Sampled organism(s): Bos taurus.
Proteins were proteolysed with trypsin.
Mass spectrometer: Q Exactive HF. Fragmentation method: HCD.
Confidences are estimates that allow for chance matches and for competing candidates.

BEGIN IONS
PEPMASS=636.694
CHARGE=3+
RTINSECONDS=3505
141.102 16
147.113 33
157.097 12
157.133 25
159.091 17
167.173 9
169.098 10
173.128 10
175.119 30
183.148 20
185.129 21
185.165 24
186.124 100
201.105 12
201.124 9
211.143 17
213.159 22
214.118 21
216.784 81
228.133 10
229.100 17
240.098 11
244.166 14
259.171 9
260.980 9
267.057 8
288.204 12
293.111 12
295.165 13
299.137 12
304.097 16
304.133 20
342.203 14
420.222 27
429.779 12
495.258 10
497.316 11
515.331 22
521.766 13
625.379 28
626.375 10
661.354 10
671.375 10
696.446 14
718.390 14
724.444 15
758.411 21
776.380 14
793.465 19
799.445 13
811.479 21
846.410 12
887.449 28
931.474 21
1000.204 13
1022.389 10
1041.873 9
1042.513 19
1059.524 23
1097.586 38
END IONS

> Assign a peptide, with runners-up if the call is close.
LRNLQVSPLENENLIR, very strong, 99%

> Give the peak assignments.
y1	175.119
y2	288.204
b4	497.316
y4	515.331
b5	625.379
a6	696.446
b6	724.444
y6	758.411
b7-H2O	793.465
b7	811.479
y7	887.449
y9	1097.586

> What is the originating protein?
Tyrosine-protein phosphatase non-receptor type (PTPN6, A0A3Q1M739), residues 399 to 414.

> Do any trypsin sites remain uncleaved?
1, namely after R2.